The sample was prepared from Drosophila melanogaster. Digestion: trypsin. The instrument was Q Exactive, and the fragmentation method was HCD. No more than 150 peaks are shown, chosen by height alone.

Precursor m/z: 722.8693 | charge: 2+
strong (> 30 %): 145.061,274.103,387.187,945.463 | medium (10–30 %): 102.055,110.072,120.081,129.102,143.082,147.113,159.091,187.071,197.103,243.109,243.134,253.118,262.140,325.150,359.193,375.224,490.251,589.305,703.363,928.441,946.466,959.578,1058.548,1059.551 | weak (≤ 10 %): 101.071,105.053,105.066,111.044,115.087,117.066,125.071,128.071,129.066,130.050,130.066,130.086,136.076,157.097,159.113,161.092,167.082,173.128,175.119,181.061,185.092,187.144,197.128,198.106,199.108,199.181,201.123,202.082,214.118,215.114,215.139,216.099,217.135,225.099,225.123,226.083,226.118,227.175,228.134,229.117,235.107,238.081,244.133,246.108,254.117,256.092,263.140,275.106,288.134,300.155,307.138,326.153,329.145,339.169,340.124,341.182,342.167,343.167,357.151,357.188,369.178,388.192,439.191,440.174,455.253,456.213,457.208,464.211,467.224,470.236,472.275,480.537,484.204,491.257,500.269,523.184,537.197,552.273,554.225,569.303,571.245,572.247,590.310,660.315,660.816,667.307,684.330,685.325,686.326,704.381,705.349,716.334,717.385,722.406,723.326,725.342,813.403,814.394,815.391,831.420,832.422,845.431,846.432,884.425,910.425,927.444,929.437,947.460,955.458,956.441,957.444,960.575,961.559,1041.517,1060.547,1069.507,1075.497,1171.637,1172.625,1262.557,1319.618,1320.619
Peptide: SGELINQNVDLDK 99%
Modifications: none | Calculated mass: 1443.7205 Da | Share of listed intensity explained: 58% | Bonds covered: 10 of 12 | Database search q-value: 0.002 | Stretches of unproven order: S1-G2, N8-V9
Matched peaks: b3 (274.103) | y8 (945.463) | b4 (387.187) | b2 (145.061) | y9 (1058.548) | y4 (490.251) | y8 M+1 (946.466) | immonium E (102.055) | y6 (703.363) | int. EL (243.134) | y2 (262.140) | y1 (147.113) | int. NQ (243.109) | y1-H2O (129.102) | y3 (375.224) | y9 M+1 (1059.551) | a4 (359.193) | y8-NH3 (928.441) | int. GE (187.071) | int. LI-CO (199.181) | y7-NH3 (814.394) | int. NQN (357.151) | b3 M+1 (275.106) | int. GEL (300.155) | b4-H2O (369.178) | y7 (831.420) | a2 (117.066) | a3 (246.108) | int. EL-CO (215.139) | y1-NH3 (130.086) | y10 (1171.637) | b4 M+1 (388.192) | int. NQ-CO (215.114) | y7-H2O (813.403) | int. NVD (329.145) | immonium Q (101.071) | y4 M+1 (491.257) | int. DL-CO (201.123) | int. NV (214.118) | int. IN (228.134) | y7 M+1 (832.422) | b3-H2O (256.092) | a5 (472.275) | y9-NH3 (1041.517) | int. LI (227.175) | y7-NH3 M+1 (815.391) | b5 (500.269) | y8-NH3 M+1 (929.437) | y2 M+1 (263.140) | b7-NH3 (725.342) | y8-H2O (927.444) | int. DL (229.117) | int. INQN (470.236) | int. EL-H2O (225.123) | y9 M+2 (1060.547)